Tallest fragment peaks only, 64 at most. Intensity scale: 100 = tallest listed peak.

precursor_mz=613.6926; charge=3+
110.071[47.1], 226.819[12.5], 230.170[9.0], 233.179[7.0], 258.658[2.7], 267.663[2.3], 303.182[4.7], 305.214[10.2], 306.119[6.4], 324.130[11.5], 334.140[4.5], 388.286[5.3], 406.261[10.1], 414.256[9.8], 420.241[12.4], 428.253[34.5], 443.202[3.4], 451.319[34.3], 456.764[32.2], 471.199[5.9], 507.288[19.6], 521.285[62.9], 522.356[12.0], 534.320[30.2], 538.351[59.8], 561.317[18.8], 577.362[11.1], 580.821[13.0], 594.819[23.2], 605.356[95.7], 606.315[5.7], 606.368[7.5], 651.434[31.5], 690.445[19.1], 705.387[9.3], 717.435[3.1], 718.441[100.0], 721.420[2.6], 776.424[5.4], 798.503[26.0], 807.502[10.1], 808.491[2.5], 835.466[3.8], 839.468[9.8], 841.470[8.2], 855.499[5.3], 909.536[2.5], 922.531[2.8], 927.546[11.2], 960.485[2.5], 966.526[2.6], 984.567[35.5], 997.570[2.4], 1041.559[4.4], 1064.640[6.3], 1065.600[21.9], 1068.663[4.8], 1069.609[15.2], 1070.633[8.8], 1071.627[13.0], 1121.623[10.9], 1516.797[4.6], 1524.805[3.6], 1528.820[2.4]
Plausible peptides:
#1 [+304.2071]-TQAIHGEFLSK[+304.2071] (99%)
Modified residues: a TMTpro tag on the N-terminus and a TMTpro tag on K11 | Monoisotopic mass: 1838.0547 Da | Precursor mass error: +0.7 ppm | Share of listed intensity explained: 73% | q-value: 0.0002 | Protein match: Cys/Met metabolism lyase (PLP-dependent) (Bd1386, Q6MN74) | Measured neutral mass: 1838.056 Da | Residues whose order the peaks leave open: none
Ion assignments:
451.319: y(1)
538.351: y(2)
651.434: y(3)
798.503: y(4)
927.546: y(5)
984.567: y(6)
1121.623: y(7)
561.317: y(7)^2
406.261: b(1)
534.320: b(2)
605.356: b(3)
718.441: b(4)
855.499: b(5)
428.253: b(5)^2
456.764: b(6)^2
1041.559: b(7)
521.285: b(7)^2
594.819: b(8)^2
909.536: y(5)-H2O
577.362: a(3)
690.445: a(4)
306.119: int. HGE-H2O
324.130: int. HGE
334.140: int. GEF
471.199: int. HGEF
110.071: imm. H
305.214: whole tag

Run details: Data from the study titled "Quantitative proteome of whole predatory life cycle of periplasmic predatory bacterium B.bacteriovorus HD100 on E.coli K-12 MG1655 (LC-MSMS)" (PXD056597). Organism: Bdellovibrio bacteriovorus HD100. Experimental condition: strain: HD100 and K-12 MG1655; material: cell pellet; genotype: wild type; medium: Ca/HEPES buffer. Protease for the digest: trypsin. Instrument: Orbitrap Fusion Lumos.